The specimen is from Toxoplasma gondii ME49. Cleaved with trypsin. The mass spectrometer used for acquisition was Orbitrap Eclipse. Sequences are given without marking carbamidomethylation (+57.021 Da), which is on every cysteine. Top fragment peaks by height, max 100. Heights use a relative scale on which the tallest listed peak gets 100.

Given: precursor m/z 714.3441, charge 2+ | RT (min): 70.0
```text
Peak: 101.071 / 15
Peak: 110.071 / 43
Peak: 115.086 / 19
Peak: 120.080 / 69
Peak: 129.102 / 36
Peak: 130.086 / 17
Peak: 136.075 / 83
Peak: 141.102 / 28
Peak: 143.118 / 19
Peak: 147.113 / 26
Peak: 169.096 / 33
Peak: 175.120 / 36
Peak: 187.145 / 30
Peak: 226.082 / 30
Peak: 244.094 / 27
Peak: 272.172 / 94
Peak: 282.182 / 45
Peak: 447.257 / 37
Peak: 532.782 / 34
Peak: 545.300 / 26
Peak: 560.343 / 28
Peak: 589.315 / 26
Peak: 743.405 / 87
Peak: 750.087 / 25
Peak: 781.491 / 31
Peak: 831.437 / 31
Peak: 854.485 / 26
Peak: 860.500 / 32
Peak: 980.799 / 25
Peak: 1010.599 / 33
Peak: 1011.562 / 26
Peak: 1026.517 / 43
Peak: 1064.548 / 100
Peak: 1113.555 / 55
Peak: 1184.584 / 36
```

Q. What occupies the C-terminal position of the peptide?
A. K, lysine.

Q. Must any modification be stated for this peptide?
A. Modifications to report: none.

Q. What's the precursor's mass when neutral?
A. 1426.674 Da, which is the difference m/z − 1.00728 multiplied by 2.

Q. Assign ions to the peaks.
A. y1 = 147.113, y4 = 447.257, y5 = 560.343, y7 = 854.485, y9 = 1026.517, y10 = 1113.555, y11 = 1184.584, b2 = 244.094, y1-18 = 129.102, y1-17 = 130.086, b2-18 = 226.082, imm(F) = 120.080

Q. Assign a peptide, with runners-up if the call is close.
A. ENASGDFFLSNVK (confident, 99%)

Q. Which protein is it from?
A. CBF/Mak21 family protein (TGME49_319658, A0A125YPA7), residues 282 to 294.